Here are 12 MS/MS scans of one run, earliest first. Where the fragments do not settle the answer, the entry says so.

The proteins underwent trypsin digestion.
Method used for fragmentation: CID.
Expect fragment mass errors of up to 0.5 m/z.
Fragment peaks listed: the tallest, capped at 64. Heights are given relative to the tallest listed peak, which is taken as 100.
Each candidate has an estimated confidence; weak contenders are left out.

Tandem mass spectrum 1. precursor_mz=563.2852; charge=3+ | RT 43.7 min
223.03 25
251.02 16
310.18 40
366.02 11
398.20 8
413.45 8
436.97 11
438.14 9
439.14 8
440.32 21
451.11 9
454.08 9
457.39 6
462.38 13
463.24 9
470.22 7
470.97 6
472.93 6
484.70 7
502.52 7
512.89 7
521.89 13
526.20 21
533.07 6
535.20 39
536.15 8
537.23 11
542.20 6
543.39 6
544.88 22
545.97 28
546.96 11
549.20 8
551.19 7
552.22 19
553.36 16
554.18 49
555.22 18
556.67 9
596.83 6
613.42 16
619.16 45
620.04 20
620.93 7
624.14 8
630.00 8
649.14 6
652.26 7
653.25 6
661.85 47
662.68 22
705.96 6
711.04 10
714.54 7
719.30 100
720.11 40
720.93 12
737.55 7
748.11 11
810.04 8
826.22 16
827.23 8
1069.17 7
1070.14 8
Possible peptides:
- SYDPHIVQEPAIYR	0.99
Intensity explained: 44%; Cleavages seen: 6 of 13; Precursor neutral mass: 1686.834 Da
Peak annotations:
451.11	y3
619.16	y5
310.18	y5 2+
544.88	y9 2+
613.42	y10 2+
661.85	y11 2+
719.30	y12 2+
251.02	b2
366.02	b3
1069.17	b9
535.20	b9 2+
526.20	b9-H2O 2+
223.03	a2
748.11	y6 or b13-H2O 2+
620.04	y5 isotope

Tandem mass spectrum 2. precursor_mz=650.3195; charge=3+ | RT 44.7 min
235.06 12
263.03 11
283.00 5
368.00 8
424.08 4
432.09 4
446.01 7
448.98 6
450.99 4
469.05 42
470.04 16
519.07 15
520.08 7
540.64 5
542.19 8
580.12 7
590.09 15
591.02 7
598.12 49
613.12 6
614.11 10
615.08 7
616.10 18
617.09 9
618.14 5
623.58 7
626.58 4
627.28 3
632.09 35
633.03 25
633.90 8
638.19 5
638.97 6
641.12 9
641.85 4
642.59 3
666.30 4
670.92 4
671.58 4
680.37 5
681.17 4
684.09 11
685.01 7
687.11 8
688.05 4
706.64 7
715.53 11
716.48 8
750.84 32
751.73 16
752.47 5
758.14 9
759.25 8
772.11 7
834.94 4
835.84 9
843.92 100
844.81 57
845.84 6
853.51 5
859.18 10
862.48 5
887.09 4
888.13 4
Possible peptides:
- YVGEPM[+15.9949]SHLESIASSAVR	0.90
Intensity explained: 31%; Cleavages seen: 7 of 17; Precursor neutral mass: 1947.937 Da
Peak annotations:
432.09	y4
519.07	y5
590.09	y6
750.84	y14 2+
843.92	y16 2+
263.03	b2
448.98	b4
580.12	b10 2+
623.58	b11 2+
715.53	b13 2+
235.06	a2
520.08	y5 isotope
591.02	y6 isotope

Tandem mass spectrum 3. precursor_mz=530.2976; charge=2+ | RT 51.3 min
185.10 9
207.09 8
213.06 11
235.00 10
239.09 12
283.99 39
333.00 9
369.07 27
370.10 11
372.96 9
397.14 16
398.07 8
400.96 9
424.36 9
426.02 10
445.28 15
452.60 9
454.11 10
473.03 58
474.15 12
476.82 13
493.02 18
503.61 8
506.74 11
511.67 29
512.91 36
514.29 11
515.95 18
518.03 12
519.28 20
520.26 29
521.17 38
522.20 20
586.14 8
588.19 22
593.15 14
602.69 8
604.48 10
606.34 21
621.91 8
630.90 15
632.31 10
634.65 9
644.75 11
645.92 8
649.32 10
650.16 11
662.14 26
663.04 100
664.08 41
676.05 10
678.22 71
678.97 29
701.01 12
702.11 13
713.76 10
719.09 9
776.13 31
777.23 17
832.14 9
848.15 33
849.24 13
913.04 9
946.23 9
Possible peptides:
- IGLLGLC[+57.0215]GEK	0.99
Intensity explained: 32%; Cleavages seen: 7 of 9; Precursor neutral mass: 1058.581 Da
Peak annotations:
333.00	y3
493.02	y4
663.04	y6
776.13	y7
445.28	y8 2+
946.23	y9
283.99	b3
397.14	b4
454.11	b5
369.07	a4
521.17	prec-H2O 2+
664.08	y6 isotope
777.23	y7 isotope

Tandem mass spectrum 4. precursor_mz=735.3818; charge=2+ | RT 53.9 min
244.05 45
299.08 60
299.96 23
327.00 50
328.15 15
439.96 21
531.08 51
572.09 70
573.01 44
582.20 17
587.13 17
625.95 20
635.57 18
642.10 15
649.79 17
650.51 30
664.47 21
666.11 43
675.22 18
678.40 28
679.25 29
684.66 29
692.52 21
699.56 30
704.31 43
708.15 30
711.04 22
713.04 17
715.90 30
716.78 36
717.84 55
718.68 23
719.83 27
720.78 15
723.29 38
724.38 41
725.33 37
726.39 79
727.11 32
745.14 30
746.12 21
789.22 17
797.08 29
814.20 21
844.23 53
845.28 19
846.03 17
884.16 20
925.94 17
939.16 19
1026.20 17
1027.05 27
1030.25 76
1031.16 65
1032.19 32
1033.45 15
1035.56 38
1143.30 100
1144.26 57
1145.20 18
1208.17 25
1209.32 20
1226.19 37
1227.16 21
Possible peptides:
- YYIGEVDVSTVPK	0.99
Intensity explained: 40%; Cleavages seen: 7 of 12; Precursor neutral mass: 1468.749 Da
Peak annotations:
244.05	y2
531.08	y5
745.14	y7
844.23	y8
1030.25	y10
1143.30	y11
572.09	y11 2+
327.00	b2
439.96	b3
625.95	b5
939.16	b8
1026.20	b9
1226.19	b11
299.08	a2
726.39	prec-H2O 2+
845.28	y8 isotope
1144.26	y11 isotope
1227.16	b11 isotope

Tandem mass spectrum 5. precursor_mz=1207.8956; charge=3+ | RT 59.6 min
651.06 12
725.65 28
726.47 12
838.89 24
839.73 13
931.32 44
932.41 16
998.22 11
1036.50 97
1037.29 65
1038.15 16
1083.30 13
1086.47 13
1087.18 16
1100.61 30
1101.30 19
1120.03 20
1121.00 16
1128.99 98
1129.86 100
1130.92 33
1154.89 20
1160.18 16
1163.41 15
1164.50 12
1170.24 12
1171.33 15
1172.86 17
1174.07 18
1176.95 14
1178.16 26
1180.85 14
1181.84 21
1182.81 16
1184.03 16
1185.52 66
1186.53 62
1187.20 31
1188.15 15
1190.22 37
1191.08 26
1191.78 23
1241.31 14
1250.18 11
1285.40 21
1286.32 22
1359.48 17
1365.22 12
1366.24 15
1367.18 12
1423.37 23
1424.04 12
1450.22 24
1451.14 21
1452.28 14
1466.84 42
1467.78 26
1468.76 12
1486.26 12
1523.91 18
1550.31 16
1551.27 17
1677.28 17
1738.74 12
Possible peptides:
- FLDNSLSEM[+15.9949]AQIGKPNPSPEPQETC[+57.0215]AIC[+57.0215]C[+57.0215]LAK	0.90
Intensity explained: 33%; Cleavages seen: 12 of 31; Precursor neutral mass: 3620.665 Da
Peak annotations:
838.89	y14 2+
931.32	y16 2+
1036.50	y18 2+
1100.61	y19 2+
1128.99	y20 2+
1185.52	y21 2+
1285.40	y23 2+
1423.37	y25 2+
1466.84	y26 2+
1086.47	b20 2+
1486.26	b27 2+
1738.74	b31 2+
1190.22	b22-H2O 2+

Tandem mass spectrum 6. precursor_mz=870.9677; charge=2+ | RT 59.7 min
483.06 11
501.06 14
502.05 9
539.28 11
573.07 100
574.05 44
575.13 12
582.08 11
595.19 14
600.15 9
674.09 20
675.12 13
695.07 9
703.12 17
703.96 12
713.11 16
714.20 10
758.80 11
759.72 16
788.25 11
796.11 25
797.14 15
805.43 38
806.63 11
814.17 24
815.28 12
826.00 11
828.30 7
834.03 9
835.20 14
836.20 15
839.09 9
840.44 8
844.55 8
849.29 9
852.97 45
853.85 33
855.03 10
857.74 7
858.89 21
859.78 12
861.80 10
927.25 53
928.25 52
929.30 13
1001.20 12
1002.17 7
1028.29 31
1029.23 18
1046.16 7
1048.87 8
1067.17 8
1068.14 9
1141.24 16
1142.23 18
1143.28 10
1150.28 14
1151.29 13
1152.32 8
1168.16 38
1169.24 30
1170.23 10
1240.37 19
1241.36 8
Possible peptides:
- EGGSAVVLTGPVTPPGFR	0.90
Intensity explained: 43%; Cleavages seen: 6 of 17; Precursor neutral mass: 1739.921 Da
Peak annotations:
573.07	y5
674.09	y6
927.25	y9
1028.29	y10
1141.24	y11
1240.37	y12
501.06	b6
600.15	b7
713.11	b8
814.17	b9
1067.17	b12
483.06	b6-H2O
582.08	b7-H2O
695.07	b8-H2O
796.11	b9-H2O
1150.28	b13-H2O
861.80	prec-H2O 2+
574.05	y5 isotope
797.14	b9-H2O isotope
815.28	b9 isotope
1029.23	y10 isotope
1241.36	y12 isotope

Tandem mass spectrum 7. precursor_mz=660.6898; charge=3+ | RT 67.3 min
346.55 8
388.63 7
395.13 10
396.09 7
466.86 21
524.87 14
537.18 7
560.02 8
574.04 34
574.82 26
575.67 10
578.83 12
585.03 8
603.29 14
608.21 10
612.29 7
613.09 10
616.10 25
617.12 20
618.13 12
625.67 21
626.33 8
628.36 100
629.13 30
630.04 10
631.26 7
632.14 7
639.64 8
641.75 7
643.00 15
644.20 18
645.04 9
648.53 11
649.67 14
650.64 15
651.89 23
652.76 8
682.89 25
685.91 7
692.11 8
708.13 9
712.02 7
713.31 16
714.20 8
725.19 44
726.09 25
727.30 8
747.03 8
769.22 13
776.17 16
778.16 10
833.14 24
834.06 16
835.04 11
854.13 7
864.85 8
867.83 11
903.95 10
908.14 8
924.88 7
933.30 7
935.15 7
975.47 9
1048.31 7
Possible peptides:
- GQVQQAIPLLVGC[+57.0215]PAC[+57.0215]LR	0.90
Intensity explained: 42%; Cleavages seen: 6 of 17; Precursor neutral mass: 1979.048 Da
Peak annotations:
616.10	y5
776.17	y6
388.63	y6 2+
833.14	y7
466.86	y8 2+
628.36	y11 2+
612.29	b6
725.19	b7
1048.31	b10
524.87	b10 2+
574.04	b11 2+
682.89	b13 2+
395.13	b4-H2O
708.13	b7-NH3
726.09	b7 isotope
834.06	y7 isotope

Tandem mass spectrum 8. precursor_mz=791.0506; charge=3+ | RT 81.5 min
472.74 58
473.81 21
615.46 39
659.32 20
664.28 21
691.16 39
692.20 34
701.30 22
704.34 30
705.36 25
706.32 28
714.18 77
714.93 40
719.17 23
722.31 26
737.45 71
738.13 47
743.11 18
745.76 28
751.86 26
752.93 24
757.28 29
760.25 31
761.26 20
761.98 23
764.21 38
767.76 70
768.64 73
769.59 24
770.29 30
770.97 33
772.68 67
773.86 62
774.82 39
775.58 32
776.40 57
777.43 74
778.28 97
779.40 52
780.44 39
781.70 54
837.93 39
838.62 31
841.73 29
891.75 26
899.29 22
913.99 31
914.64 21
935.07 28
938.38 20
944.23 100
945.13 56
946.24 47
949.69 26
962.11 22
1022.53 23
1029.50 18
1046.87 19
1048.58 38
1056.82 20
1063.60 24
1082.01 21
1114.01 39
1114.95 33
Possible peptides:
- EYAPSFSVYVGNLPWNVDSAR	0.60
- anything else	0.40
Precursor neutral mass: 2370.130 Da
Peak annotations:
944.23	y8
664.28	y12 2+
745.76	y13 2+
1063.60	b19 2+
945.13	y8 isotope

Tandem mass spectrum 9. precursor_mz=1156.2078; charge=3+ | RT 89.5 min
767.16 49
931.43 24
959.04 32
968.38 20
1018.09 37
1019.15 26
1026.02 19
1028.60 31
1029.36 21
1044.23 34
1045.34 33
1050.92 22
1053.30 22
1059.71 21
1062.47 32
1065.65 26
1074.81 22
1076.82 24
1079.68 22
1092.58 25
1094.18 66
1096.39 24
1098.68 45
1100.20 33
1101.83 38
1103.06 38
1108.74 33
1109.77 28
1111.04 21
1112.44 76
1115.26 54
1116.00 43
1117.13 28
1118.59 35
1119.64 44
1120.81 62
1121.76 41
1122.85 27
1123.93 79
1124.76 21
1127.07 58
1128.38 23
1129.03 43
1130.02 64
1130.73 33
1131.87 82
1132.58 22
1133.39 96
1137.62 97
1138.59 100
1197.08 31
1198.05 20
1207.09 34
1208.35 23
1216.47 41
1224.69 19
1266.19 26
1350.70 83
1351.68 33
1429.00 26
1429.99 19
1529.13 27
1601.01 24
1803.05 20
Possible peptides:
- YTIAMM[+15.9949]GYAPEEETTVLELTYNYGVAEYTK	0.30
- YTIAM[+15.9949]MGYAPEEETTVLELTYNYGVAEYTK	0.30
- anything else	0.40
The peaks do not settle the modification site.
Precursor neutral mass: 3465.602 Da
Peak annotations for the leading candidate:
767.16	y7
1044.23	y9
1112.44	y19 2+
1224.69	y21 2+
1018.09	b9
1115.26	b10
959.04	b17 2+
1079.68	b19 2+
1130.73	b20 2+
1350.70	b23 2+
1429.00	b25 2+
1601.01	b28-H2O 2+
1019.15	b9 isotope

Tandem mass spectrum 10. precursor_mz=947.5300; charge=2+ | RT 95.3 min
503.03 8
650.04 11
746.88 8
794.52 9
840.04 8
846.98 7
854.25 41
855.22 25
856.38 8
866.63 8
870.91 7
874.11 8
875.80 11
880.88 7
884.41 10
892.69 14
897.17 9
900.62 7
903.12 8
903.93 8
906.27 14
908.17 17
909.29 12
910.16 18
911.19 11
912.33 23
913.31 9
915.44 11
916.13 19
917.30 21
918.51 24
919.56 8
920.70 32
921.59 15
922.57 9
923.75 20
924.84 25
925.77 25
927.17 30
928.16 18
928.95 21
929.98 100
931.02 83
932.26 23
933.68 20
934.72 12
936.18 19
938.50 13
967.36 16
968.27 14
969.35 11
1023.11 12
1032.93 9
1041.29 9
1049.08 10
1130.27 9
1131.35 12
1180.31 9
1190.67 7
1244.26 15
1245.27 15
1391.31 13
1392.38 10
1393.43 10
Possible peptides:
- FNQLFNYLPLAALIEK	0.90
Intensity explained: 19%; Cleavages seen: 6 of 15; Precursor neutral mass: 1893.045 Da
Peak annotations:
854.25	y8
967.36	y9
1130.27	y10
874.11	y15 2+
503.03	b4
650.04	b5
927.17	b7
910.16	b7-NH3
938.50	prec-H2O 2+
855.22	y8 isotope
911.19	b7-NH3 isotope
928.16	b7 isotope

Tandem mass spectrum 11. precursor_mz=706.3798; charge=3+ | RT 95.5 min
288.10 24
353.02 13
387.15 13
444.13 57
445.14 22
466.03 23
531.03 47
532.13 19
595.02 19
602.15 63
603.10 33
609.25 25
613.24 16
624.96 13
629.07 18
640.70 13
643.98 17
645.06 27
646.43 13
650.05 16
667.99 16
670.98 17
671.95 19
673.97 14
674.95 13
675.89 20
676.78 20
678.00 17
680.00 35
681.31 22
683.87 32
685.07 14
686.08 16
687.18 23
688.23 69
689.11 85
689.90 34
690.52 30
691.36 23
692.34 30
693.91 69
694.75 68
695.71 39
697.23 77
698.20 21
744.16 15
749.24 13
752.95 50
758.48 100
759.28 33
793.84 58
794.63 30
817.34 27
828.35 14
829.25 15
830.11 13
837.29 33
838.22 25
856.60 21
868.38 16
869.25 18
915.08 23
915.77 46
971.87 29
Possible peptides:
- EQLLEASGELFANIASGVLR	0.99
Intensity explained: 42%; Cleavages seen: 11 of 19; Precursor neutral mass: 2116.118 Da
Peak annotations:
288.10	y2
387.15	y3
444.13	y4
531.03	y5
602.15	y6
829.25	y8
673.97	y13 2+
752.95	y15 2+
817.34	y16 2+
613.24	b5
609.25	b11 2+
758.48	b14 2+
793.84	b15 2+
837.29	b16 2+
915.77	b18 2+
971.87	b19 2+
353.02	b3-H2O
466.03	b4-H2O
595.02	b5-H2O
645.06	y12 2+ or b12 2+
828.35	b8 or b16-H2O 2+
445.14	y4 isotope
532.13	y5 isotope
603.10	y6 isotope

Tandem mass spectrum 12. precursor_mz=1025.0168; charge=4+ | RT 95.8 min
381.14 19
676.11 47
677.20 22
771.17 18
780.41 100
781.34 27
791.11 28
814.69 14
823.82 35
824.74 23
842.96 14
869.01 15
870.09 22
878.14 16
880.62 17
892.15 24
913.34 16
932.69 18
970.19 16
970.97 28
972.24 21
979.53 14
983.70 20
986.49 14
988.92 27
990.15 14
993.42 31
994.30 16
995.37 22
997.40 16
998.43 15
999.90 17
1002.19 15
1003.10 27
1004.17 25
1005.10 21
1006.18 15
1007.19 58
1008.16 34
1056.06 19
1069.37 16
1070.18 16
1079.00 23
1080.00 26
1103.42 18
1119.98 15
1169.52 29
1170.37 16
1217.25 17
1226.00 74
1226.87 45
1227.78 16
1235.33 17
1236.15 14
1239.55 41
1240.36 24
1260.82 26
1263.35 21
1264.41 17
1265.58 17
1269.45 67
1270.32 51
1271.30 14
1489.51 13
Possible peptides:
- GPIQLSYNYNYGQAGEALGLDLLSNPDLVETDPVVSFK	0.90
Intensity explained: 29%; Cleavages seen: 8 of 37; Precursor neutral mass: 4096.038 Da
Peak annotations:
381.14	y3
676.11	y6
791.11	y7
892.15	y8
780.41	y14 2+
823.82	y15 2+
1169.52	b22 2+
1226.00	b23 2+
1269.45	b24 2+
1489.51	b28 2+
677.20	y6 isotope